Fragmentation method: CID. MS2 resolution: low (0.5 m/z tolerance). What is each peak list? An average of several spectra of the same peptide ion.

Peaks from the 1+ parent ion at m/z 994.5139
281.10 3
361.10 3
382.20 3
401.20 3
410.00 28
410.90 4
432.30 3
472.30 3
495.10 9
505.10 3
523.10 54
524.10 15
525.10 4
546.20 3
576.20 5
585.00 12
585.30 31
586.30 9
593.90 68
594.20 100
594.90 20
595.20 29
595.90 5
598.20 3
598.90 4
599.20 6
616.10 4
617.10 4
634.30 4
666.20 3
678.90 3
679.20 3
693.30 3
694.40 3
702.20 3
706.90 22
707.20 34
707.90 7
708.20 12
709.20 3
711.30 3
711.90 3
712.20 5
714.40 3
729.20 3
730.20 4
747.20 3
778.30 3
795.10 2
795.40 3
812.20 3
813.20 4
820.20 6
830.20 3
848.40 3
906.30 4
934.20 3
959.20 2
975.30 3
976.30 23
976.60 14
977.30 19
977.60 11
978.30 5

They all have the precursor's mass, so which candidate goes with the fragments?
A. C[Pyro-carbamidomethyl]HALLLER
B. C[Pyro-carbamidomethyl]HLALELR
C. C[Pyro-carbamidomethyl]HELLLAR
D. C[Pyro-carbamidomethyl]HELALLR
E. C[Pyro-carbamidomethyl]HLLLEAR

The answer is C[Pyro-carbamidomethyl]HELALLR, option D.

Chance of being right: 99%
Identified fragments:
  410.00 b3
  410.90 b3 iso1
  495.10 a4
  523.10 b4
  524.10 b4 iso1
  585.30 y5
  586.30 y5 iso1
  594.20 b5
  707.20 b6
  976.30 precursor-H2O